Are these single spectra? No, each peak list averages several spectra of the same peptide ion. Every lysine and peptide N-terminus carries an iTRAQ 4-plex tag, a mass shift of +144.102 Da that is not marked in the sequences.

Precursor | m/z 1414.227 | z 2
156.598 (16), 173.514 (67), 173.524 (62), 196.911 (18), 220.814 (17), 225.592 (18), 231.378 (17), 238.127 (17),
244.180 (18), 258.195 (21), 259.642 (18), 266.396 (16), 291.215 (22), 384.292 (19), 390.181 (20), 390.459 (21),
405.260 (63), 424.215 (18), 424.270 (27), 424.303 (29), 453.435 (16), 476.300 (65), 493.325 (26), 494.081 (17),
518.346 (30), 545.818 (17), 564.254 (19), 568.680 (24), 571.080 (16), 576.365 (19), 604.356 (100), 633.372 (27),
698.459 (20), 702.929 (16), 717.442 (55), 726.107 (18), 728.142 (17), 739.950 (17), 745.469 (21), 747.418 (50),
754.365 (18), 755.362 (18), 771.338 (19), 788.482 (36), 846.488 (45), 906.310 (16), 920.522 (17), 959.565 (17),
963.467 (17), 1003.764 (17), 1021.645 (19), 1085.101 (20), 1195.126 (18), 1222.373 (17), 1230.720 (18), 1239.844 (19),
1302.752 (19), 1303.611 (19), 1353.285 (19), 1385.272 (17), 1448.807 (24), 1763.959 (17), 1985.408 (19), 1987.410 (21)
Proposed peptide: LFAQLAGDDM(+15.99)EVSATELMNILNK
Confidence in the match: possible
Alternative assignments: LFAQLAGDDMEVSATELM(+15.99)NILNK (unlikely)
Positional isomers that this scan does not fully resolve.
Peak assignments for the leading candidate: 604.356 [b4]; 476.300 [b3]; 405.260 [b2]; 717.442 [b5]; 788.482 [b6]; 518.346 [y3]; 291.215 [y1]; 745.469 [y5]; 258.195 [b1]; 576.365 [a4]

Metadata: Biological source: Plasmodium falciparum. Peptides were fragmented with HCD.